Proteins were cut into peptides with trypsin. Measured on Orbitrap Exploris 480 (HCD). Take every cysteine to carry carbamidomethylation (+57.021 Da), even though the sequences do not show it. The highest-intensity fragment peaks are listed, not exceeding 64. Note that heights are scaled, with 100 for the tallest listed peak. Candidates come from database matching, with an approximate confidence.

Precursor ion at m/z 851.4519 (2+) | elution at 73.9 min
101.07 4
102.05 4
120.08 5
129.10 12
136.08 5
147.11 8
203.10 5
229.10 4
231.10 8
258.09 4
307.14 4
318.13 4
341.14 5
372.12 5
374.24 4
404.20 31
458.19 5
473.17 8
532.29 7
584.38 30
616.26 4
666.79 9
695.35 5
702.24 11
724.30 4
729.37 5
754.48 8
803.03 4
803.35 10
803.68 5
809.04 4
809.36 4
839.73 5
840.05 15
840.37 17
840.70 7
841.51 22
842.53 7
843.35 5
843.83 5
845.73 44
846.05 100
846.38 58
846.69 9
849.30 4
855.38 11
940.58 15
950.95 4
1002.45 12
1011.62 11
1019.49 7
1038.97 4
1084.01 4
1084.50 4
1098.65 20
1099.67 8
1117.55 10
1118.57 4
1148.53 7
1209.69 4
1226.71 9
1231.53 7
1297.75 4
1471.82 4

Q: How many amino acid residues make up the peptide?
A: Peptide length = 17 residues.

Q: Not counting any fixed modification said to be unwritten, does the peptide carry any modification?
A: No, none to report.

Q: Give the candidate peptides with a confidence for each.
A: TESSAQSAVSGLPINLK
Probability correct: 99%
Other candidates: none found

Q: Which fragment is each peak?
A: 147.11 -> y1+ +K, 374.24 -> y3+ +NL, 584.38 -> y5+ +PI, 754.48 -> y7+ +GL, 841.51 -> y8+ +S, 940.58 -> y9+ +V, 1011.62 -> y10+ +A, 1098.65 -> y11+ +S, 1226.71 -> y12+ +Q, 1297.75 -> y13+ +A, 1471.82 -> y15+ +SS, 231.10 -> b2+ +TE, 318.13 -> b3+ +S, 129.10 -> y1-H2O+, 1209.69 -> y12-NH3+, 458.19 -> b5-H2O+, 203.10 -> a2+, 101.07 -> immonium Q, 102.05 -> immonium E